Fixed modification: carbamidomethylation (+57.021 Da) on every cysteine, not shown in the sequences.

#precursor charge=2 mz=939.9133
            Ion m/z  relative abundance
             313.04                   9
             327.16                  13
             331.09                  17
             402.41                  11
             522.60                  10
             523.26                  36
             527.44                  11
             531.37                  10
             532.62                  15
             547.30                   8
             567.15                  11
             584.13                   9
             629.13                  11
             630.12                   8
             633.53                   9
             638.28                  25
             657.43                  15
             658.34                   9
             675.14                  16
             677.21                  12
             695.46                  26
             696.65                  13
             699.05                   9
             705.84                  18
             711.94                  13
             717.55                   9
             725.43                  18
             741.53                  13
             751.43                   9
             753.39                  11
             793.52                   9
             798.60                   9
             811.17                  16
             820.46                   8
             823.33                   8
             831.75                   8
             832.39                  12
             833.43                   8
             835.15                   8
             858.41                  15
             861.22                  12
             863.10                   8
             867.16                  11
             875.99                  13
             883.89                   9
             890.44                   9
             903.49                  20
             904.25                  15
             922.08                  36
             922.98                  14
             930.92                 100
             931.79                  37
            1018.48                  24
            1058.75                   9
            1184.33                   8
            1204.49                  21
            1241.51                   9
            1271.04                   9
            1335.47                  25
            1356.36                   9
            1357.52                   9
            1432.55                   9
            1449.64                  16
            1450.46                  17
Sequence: ESNVNMWDAHGDGYRK
Confidence: very high, 99%
Elemental formula: C79H115N25O27S; Error: +0.3 ppm; Matched intensity: 49%; Bonds covered: 11 of 15; Source protein: Uncharacterized protein (HMPREF0389_00225, D6GRL9); Residues: 184-199; Measured neutral mass: 1877.812 Da; Order not fixed by the main ion series: E1-S2, G13-K16
Peak labels: [(523.26, "y4"), (638.28, "y5"), (695.46, "y6"), (832.39, "y7"), (903.49, "y8"), (1018.48, "y9"), (1204.49, "y10"), (1335.47, "y11"), (1449.64, "y12"), (725.43, "y12(2+)"), (831.75, "y14(2+)"), (331.09, "b3"), (675.14, "b6"), (861.22, "b7"), (1184.33, "b10"), (1241.51, "b11"), (1356.36, "b12"), (1432.55, "y12-NH3"), (313.04, "b3-H2O"), (930.92, "precursor-H2O(2+)"), (696.65, "y6 isotope"), (833.43, "y7 isotope"), (1357.52, "b12 isotope"), (1450.46, "y12 isotope")]

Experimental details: Origin (species): Filifactor alocis. Recorded for this sample: material: cells; medium: fastidious anaerobe agar; time: 3 days; extract: tryptic digest (PreOmics iST). Protease: trypsin. The peptide ions were fragmented by HCD; the mass spectrometer was Orbitrap Fusion. MS2 resolution: low (0.5 m/z tolerance).